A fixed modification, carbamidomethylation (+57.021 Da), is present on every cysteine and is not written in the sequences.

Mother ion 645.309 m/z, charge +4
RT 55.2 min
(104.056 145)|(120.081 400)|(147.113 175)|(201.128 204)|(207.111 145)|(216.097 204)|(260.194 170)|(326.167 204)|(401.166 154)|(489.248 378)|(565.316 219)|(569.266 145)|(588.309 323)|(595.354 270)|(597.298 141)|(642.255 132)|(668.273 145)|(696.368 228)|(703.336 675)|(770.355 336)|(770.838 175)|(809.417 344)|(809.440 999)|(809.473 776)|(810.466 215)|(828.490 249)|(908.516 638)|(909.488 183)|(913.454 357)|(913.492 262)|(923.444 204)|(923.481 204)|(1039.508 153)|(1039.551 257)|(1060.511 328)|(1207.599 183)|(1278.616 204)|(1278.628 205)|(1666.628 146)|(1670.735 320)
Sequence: LVRPEVDVMCTAFHDNEGTFLK
ID confidence: high
Runners-up: none close
Modifications: only the fixed ones | Chemical formula: C113H176N30O35S2 | Theoretical neutral mass: 2577.2356 Da | Matched intensity: 38% | Cleavages seen: 9 of 21 | Precursor neutral mass: 2577.207 Da | Order not fixed by the main ion series: L1-E5, V6-D7, C10-T11, A12-F13, D15-F20
Fragment annotation: 147.11 (y1), 260.19 (y2), 923.44 (y8), 1060.51 (y9), 1278.62 (y11), 770.36 (y13++), 1670.74 (y14), 595.35 (b5), 809.44 (b7), 908.52 (b8), 1039.55 (b9), 120.08 (imm. F)

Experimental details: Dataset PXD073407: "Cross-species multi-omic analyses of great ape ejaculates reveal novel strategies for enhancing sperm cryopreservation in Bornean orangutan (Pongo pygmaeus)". Organisms in this study: Pan troglodytes and Pongo pygmaeus. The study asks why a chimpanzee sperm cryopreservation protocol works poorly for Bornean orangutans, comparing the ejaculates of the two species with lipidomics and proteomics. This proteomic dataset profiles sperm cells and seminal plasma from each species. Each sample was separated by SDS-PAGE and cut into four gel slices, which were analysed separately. The sample: material: seminal plasma. Digested with trypsin. The data come from Orbitrap Fusion.